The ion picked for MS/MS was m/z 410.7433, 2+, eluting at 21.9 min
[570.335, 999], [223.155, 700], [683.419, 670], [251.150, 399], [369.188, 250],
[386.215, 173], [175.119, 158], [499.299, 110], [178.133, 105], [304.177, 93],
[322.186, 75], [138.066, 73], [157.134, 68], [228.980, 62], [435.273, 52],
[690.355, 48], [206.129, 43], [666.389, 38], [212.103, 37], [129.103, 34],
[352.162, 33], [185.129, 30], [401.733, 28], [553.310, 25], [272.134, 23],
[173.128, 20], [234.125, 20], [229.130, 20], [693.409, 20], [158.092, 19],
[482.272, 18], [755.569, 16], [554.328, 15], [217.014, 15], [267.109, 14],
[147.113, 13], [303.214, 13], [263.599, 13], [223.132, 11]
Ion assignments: 175.119 (y1), 386.215 (y3), 499.299 (y4), 570.335 (y5), 683.419 (y6), 251.150 (b2), 322.186 (b3), 435.273 (b4), 158.092 (y1-NH3), 272.134 (y2-NH3), 369.188 (y3-NH3), 482.272 (y4-NH3), 553.310 (y5-NH3), 666.389 (y6-NH3), 304.177 (b3-H2O), 223.155 (a2), 401.733 (parent-H2O^2), 157.134 (internal LA-CO), 185.129 (internal LA), 212.103 (internal PN)
Leading candidate: HLALPNR
P(correct): 99%
Molecular formula: C36H61N13O9
Monoisotopic mass: 819.4715 Da
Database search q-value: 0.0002
Measured neutral mass: 819.472 Da
Order not shown by the fragments: P5-N6

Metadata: Experimental condition: organism: Metallosphaera javensis; material: whole cells; treatment: none (host monoculture). The sample was digested using trypsin. Data were collected with HCD fragmentation on Orbitrap Exploris 480.